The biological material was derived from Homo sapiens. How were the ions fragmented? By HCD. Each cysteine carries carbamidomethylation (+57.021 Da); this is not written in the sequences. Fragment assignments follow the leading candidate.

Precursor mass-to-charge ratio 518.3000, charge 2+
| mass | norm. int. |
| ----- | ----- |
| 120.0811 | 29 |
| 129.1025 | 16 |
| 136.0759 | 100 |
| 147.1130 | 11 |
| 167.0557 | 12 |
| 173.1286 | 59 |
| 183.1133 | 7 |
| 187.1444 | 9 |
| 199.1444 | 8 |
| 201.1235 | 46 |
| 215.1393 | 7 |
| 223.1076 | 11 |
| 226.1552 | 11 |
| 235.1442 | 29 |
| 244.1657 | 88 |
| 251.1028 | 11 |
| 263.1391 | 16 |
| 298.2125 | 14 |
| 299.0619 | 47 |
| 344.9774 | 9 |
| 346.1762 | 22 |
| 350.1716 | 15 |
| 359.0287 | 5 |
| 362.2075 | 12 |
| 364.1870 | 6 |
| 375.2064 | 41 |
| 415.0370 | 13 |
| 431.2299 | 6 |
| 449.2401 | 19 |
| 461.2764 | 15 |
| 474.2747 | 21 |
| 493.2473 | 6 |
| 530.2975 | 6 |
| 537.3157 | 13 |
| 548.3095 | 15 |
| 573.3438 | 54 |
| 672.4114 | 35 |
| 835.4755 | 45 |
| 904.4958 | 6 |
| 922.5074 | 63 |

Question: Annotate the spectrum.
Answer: 147.11 y1; 244.17 y2; 375.21 y3; 474.27 y4; 573.34 y5; 672.41 y6; 835.48 y7; 922.51 y8; 201.12 b2; 364.19 b3; 129.10 y1-H2O; 226.16 y2-H2O; 904.50 y8-H2O; 183.11 b2-H2O; 346.18 b3-H2O; 173.13 a2; 199.14 int(VV); 223.11 int(SY-CO); 235.14 int(YV-CO); 251.10 int(SY); 263.14 int(YV); 298.21 int(VVV); 350.17 int(SYV); 362.21 int(YVV); 449.24 int(SYVV); 461.28 int(YVVV); 136.08 imm(Y)

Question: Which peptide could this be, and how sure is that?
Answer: ISYVVVMPK
Reliability: 99%
Competing matches: n/a

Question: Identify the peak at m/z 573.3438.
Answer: m/z 573.3438 corresponds to y5, i.e. the last 5 residues (VVMPK), charge 1+.